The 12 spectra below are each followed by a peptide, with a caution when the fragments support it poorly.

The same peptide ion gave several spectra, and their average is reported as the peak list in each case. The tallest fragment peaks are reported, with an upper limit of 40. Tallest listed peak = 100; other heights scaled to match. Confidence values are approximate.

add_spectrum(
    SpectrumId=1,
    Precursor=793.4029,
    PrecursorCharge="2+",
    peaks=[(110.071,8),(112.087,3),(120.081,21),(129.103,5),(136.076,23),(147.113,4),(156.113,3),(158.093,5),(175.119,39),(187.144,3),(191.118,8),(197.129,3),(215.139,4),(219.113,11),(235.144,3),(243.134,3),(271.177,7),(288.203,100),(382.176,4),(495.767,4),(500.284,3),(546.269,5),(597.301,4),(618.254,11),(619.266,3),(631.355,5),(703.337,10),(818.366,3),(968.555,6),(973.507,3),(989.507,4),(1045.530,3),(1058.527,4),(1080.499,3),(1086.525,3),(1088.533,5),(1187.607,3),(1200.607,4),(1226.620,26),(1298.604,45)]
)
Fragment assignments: 112.087 [imm R-NH3], 120.081 [imm F], 136.076 [imm Y], 158.093 [y(1)-NH3], 175.119 [y(1)], 191.118 [a(2)], 219.113 [b(2)], 271.177 [y(2)-NH3], 288.203 [y(2)], 382.176 [b(3)], 500.284 [y(4)], 597.301 [y(5)-NH3], 618.254 [b(5)], 619.266 [b(5) isotope], 968.555 [y(8)], 1058.527 [a(9)], 1086.525 [b(9)], 1088.533 [y(9)-NH3], 1187.607 [y(10)-NH3], 1298.604 [b(11)]
Peptide candidates:
* FAYVDILQNPDIR plus a sodium ion in place of a proton (+21.982 Da), site not determined, 0.99
From protein: Glutaredoxin 4 (grxD, P0AC69) | Organism: Escherichia coli

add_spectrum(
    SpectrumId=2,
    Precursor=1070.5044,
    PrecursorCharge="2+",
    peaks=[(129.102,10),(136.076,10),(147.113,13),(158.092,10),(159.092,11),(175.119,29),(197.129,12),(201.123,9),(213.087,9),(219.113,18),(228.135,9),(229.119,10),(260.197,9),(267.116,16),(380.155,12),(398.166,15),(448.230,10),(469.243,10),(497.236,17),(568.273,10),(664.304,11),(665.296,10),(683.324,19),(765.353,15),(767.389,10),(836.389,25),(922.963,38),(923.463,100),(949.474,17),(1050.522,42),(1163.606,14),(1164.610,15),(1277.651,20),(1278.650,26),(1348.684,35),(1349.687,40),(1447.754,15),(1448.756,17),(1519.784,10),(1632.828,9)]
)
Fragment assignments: 136.076 [imm Y], 158.092 [y(1)-NH3], 159.092 [imm W], 175.119 [y(1)], 201.123 [N(+0.98)I-CO internal], 213.087 [PN(+0.98) internal], 228.135 [GAV internal], 229.119 [N(+0.98)I internal], 267.116 [a(2)], 398.166 [PN(+0.98)GGA internal], 448.230 [y(3)], 497.236 [PN(+0.98)GGAV internal], 664.304 [y(5)], 665.296 [y(5) isotope], 765.353 [y(6)], 836.389 [y(7)], 949.474 [y(8)], 1050.522 [y(9)], 1163.606 [y(10)], 1164.610 [y(10) isotope], 1519.784 [y(14)]
Peptide candidates:
* YMPN(+0.98)GGAVAN(+0.98)ITLATSESWR, 0.99
Monoisotopic mass: 2138.9943 Da | Bond coverage: 9 of 19 | From protein: Single-stranded DNA-binding protein (ssb, P0AGE0) | Organism: Escherichia coli

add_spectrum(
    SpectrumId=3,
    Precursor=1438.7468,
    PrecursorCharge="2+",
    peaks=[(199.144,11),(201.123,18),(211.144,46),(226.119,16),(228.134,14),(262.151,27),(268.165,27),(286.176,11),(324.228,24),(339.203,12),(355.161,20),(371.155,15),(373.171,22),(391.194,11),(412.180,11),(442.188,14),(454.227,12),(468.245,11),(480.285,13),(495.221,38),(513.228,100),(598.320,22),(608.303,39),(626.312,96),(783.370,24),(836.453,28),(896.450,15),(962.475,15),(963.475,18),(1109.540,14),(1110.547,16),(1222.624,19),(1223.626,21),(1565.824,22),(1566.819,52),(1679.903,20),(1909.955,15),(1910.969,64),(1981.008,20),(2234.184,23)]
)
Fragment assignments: 199.144 [b(2)], 262.151 [y(2)], 268.165 [b(3)-H2O], 286.176 [b(3)], 373.171 [y(3)-H2O], 391.194 [y(3)], 963.475 [y(9)], 1110.547 [y(10)], 1223.626 [y(11)], 1566.819 [y(14)], 1679.903 [y(15)]
Peptide candidates:
* VVSIGDINVANDLPFVLFGGMN(+0.98)VLESR, 0.50
* VVSIGDINVAN(+0.98)DLPFVLFGGMNVLESR, 0.20
* VVSIGDIN(+0.98)VANDLPFVLFGGMNVLESR, 0.20
From protein: 2-dehydro-3-deoxyphosphooctonate aldolase (kdsA, P0A715) | Organism: Escherichia coli

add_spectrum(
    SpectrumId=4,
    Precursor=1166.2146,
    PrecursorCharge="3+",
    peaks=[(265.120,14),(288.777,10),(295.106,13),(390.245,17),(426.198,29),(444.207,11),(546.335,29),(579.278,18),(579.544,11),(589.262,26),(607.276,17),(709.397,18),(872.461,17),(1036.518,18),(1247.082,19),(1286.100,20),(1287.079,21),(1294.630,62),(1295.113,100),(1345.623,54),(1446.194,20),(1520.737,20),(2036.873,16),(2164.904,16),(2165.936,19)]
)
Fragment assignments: 265.120 [b(2)], 390.245 [y(3)], 546.335 [y(5)], 579.278 [a(6)], 589.262 [b(6)-H2O], 607.276 [b(6)], 709.397 [y(6)], 872.461 [y(7)], 1286.100 [y(22)-H2O++], 1295.113 [y(22)++], 1345.623 [y(23)++], 1520.737 [y(12)], 2165.936 [y(17)]
Peptide candidates:
* YTN(+0.98)GGLTVTPGIGVQWN(+0.98)SENQNEYYYGVSRK, 0.50
* YTN(+0.98)GGLTVTPGIGVQWNSENQN(+0.98)EYYYGVSRK, 0.15
* YTN(+0.98)GGLTVTPGIGVQWNSEN(+0.98)QNEYYYGVSRK, 0.15
* YTN(+0.98)GGLTVTPGIGVQ(+0.98)WNSENQNEYYYGVSRK, 0.05
From protein: MltA-interacting protein (mipA, P0A908) | Organism: Escherichia coli

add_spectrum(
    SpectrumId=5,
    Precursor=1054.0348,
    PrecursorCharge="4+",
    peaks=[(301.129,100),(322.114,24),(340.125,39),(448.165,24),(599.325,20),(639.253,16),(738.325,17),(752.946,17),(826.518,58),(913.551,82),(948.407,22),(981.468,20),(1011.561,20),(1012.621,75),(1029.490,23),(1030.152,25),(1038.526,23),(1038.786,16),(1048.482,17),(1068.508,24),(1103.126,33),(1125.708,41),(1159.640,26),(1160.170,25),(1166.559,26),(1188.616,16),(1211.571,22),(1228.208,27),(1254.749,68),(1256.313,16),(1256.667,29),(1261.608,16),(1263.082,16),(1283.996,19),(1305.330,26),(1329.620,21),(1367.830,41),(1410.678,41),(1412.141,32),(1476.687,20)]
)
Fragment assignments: 301.129 [b(2)], 448.165 [b(3)], 752.946 [y(14)++], 826.518 [y(8)], 913.551 [y(9)], 948.407 [b(17)++], 1012.621 [y(10)], 1030.152 [b(28)+++], 1103.126 [y(21)++], 1125.708 [y(11)], 1228.208 [y(23)++], 1254.749 [y(12)], 1263.082 [b(23)++], 1367.830 [y(13)]
Peptide candidates:
* YHM(+15.99)GFSSDFQTDGGLVHLALAFNPSHLEIVSPVVIGSVR, 0.90
Monoisotopic mass: 4212.1102 Da | Bond coverage: 13 of 38 | From protein: 2-oxoglutarate dehydrogenase E1 component (sucA, P0AFG3) | Organism: Escherichia coli

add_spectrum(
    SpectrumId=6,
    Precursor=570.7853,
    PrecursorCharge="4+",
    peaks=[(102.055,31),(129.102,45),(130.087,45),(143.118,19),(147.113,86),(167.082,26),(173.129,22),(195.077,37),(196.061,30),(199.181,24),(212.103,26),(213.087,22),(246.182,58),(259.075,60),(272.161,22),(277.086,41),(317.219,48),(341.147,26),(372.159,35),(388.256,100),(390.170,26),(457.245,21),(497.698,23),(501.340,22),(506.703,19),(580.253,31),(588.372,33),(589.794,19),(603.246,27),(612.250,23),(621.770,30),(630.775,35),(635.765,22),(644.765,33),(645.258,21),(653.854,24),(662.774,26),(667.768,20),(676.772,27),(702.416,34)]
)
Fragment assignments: 102.055 [a(1)], 129.102 [y(1)-H2O], 130.087 [y(1)-NH3], 147.113 [y(1)], 212.103 [PN internal], 213.087 [b(2)-CH4SO], 246.182 [y(2)], 259.075 [b(2)-H2O], 272.161 [SLA internal], 277.086 [b(2)], 317.219 [y(3)], 341.147 [PNE internal], 372.159 [b(3)-H2O], 388.256 [y(4)], 390.170 [b(3)], 501.340 [y(5)], 588.372 [y(6)], 702.416 [y(7)]
Peptide candidates:
* EM(+15.99)LIADGIDPNELLNSLAAVK, carrying a potassium ion in place of a proton (+37.956 Da) at an undetermined site, 0.90
From protein: DNA-binding protein H-NS (hns, P0ACF8) | Organism: Escherichia coli

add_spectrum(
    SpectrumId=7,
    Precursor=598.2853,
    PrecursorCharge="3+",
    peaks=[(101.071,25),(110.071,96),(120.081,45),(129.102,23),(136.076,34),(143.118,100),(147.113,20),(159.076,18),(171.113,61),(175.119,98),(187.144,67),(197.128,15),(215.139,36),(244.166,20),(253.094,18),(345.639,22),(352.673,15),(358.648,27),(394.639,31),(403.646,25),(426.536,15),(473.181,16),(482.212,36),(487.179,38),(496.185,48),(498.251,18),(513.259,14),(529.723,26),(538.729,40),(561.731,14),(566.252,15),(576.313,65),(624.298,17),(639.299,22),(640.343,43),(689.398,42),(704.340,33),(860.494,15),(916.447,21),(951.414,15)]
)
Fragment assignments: 101.071 [imm Q], 110.071 [imm H], 143.118 [a(2)], 171.113 [b(2)], 175.119 [y(1)], 253.094 [HD internal], 394.639 [b(7)-H2O++], 403.646 [b(7)++], 487.179 [b(9)-H2O++], 496.185 [b(9)++], 576.313 [y(5)], 689.398 [y(6)]
Peptide candidates:
* AVVMDHDANIISVSQR with a potassium ion in place of a proton (+37.956 Da); the site is not settled, 0.90
From protein: Glycerol kinase (glpK, P0A6F3) | Organism: Escherichia coli

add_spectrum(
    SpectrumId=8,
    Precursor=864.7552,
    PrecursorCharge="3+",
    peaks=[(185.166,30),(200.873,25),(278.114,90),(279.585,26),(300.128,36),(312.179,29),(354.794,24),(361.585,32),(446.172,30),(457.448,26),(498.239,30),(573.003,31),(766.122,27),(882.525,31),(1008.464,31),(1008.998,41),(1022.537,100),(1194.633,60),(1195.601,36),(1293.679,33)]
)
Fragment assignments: 278.114 [b(2)], 312.179 [y(2)], 446.172 [b(4)-H2O], 498.239 [y(4)], 1022.537 [y(9)], 1194.633 [y(11)], 1293.679 [y(12)]
Peptide candidates:
* YNN(+0.98)ALAQSC(+57.02)YLVTAPELGKGEHR, 0.50
* YNNALAQ(+0.98)SC(+57.02)YLVTAPELGKGEHR, 0.35
From protein: Ion-translocating oxidoreductase complex subunit G (rsxG, P77285) | Organism: Escherichia coli

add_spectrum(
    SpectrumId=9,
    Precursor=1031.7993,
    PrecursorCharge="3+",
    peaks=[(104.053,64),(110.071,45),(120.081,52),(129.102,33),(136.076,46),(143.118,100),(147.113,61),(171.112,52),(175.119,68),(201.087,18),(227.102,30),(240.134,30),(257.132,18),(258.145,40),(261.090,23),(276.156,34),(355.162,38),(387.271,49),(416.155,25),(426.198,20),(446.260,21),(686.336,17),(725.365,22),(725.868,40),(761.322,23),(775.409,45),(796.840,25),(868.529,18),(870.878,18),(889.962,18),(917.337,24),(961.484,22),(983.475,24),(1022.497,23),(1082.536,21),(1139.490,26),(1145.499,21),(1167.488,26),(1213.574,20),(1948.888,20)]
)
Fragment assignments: 104.053 [imm M], 110.071 [imm H], 120.081 [imm F], 129.102 [y(1)-H2O], 136.076 [imm Y], 143.118 [a(2)], 147.113 [y(1)], 171.112 [b(2)], 201.087 [EA internal], 227.102 [PE internal], 258.145 [y(2)-H2O], 261.090 [ME internal], 276.156 [y(2)], 355.162 [PEQ internal], 416.155 [YDH internal], 426.198 [PEQA internal], 446.260 [y(4)], 983.475 [y(9)], 1022.497 [y(18)-H2O++], 1082.536 [y(10)], 1145.499 [b(10)], 1213.574 [y(11)], 1948.888 [y(17)]
Peptide candidates:
* GIMEGEYDHLPEQAFYMVGSIEEAVEK + a sodium ion in place of a proton (+21.982 Da) (site open), 0.90
From protein: ATP synthase subunit beta (atpD, P0ABB4) | Organism: Escherichia coli

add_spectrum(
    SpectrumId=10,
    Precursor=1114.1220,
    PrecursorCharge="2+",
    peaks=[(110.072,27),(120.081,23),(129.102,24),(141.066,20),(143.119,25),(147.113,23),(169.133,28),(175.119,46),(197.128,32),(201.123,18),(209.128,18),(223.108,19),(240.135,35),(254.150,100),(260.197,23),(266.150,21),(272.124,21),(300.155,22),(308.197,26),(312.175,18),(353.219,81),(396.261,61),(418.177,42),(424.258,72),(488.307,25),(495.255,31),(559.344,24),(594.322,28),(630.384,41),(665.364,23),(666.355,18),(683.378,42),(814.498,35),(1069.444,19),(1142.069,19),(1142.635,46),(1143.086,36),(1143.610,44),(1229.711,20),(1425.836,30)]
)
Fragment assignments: 129.102 [y(1)-H2O], 147.113 [y(1)], 260.197 [y(2)], 488.307 [y(4)], 559.344 [y(5)], 630.384 [y(6)], 814.498 [y(8)], 1229.711 [y(12)], 1425.836 [y(14)]
Peptide candidates:
* AC(+15.99)IGIITNPVNTTVAIAAEVLK, 0.90
Monoisotopic mass: 2226.2294 Da | Bond coverage: 8 of 21 | From protein: Malate dehydrogenase (mdh, P61889) | Organism: Escherichia coli

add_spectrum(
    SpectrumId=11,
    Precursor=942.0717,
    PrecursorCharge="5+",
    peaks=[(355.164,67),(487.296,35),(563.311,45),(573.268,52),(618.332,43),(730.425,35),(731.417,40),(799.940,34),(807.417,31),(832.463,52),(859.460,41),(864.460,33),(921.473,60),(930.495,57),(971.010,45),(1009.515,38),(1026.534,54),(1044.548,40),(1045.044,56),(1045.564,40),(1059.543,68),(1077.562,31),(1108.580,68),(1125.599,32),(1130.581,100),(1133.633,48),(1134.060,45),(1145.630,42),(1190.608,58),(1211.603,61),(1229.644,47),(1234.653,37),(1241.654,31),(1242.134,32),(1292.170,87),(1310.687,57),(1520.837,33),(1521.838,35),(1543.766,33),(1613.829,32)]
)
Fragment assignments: 355.164 [PEQ internal], 573.268 [PEQFA internal], 730.425 [y(7)], 859.460 [y(8)], 864.460 [y(17)++], 930.495 [y(9)], 1009.515 [b(10)-NH3], 1026.534 [b(10)], 1059.543 [y(10)], 1108.580 [b(11)-NH3], 1125.599 [b(11)], 1130.581 [y(11)], 1211.603 [y(12)-H2O], 1229.644 [y(12)], 1242.134 [y(24)++], 1310.687 [b(13)], 1520.837 [b(15)], 1521.838 [b(15) isotope], 1543.766 [y(15)]
Peptide candidates:
* WQTGLNGGLVVANPIPEQFAMPEETIN(+0.98)AAIDQAVAEAEEQGVIGK, 0.80

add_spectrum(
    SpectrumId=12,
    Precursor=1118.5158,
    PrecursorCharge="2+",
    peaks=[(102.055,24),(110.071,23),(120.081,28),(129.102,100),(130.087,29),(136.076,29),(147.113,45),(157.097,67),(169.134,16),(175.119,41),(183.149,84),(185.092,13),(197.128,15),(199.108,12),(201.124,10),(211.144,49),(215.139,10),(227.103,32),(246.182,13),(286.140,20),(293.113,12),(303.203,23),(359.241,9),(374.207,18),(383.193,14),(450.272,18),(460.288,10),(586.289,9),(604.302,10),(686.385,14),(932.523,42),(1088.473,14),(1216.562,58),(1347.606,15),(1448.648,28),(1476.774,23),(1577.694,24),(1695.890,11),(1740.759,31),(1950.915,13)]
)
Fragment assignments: 102.055 [imm E], 120.081 [imm F], 129.102 [a(2)], 130.087 [y(1)-NH3], 136.076 [imm Y], 147.113 [y(1)], 157.097 [b(2)], 183.149 [PI-CO internal], 199.108 [EP-CO internal], 211.144 [PI internal], 227.103 [EP internal], 246.182 [y(2)], 286.140 [b(3)], 293.113 [YE internal], 303.203 [y(3)], 374.207 [PIY internal], 383.193 [b(4)], 450.272 [y(4)], 604.302 [PIYET internal], 1216.562 [y(11)], 1347.606 [y(12)], 1448.648 [y(13)], 1577.694 [y(14)], 1740.759 [y(15)]
Peptide candidates:
* GVEPIYETMPGWSESTFGVK with a sodium ion in place of a proton (+21.982 Da); the site is not settled, 0.99
From protein: Adenylosuccinate synthetase (purA, P0A7D4) | Organism: Escherichia coli

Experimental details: The sample material stems from Escherichia coli. For these spectra the fragmentation method was HCD.